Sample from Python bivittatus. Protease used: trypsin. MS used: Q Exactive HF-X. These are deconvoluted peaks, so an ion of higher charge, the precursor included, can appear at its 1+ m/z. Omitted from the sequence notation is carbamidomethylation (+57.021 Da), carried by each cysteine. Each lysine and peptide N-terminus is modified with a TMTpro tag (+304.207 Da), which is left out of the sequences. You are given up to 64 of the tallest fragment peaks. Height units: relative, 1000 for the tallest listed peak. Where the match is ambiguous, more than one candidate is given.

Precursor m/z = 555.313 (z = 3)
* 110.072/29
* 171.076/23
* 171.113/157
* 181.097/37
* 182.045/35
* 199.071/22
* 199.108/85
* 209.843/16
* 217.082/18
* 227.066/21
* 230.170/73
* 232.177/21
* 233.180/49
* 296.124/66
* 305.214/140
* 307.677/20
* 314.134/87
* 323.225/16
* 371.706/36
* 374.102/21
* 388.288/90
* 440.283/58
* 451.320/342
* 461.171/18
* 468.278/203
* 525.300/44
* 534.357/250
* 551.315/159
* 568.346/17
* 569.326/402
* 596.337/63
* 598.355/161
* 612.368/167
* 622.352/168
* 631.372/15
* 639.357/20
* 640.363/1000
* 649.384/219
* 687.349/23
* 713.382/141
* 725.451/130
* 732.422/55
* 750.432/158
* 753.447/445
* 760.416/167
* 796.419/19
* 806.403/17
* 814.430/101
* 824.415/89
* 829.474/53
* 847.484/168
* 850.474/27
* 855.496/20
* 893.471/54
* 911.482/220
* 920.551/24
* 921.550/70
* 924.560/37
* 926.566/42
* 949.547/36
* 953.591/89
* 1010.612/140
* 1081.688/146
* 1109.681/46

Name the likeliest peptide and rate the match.
YTALPTDM(ox)K
Match confidence: very high, 99%

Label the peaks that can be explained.
171.113 = internal-PT-CO, 181.097 = internal-PT-H2O, 199.071 = internal-TD-H2O, 199.108 = internal-PT, 217.082 = internal-TD, 296.124 = internal-PTD-H2O, 305.214 = whole tag, 314.134 = internal-PTD, 440.283 = a1, 451.320 = y1, 461.171 = internal-PTDM(ox), 468.278 = b1, 534.357 = y2-CH4SO, 551.315 = b2-H2O, 569.326 = b2, 598.355 = y2, 612.368 = a3, 622.352 = b3-H2O, 640.363 = b3, 649.384 = y3-CH4SO, 713.382 = y3, 725.451 = a4, 750.432 = y4-CH4SO, 753.447 = b4, 796.419 = y4-H2O, 814.430 = y4, 847.484 = y5-CH4SO, 893.471 = y5-H2O, 911.482 = y5

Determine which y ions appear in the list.
y1, y2, y3, y4 and y5.

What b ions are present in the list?
b1, b2, b3 and b4.

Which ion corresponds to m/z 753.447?
m/z 753.447, ion b4, the first 4 residues (YTAL), charge 1+.

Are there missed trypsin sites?
Missed sites: 0.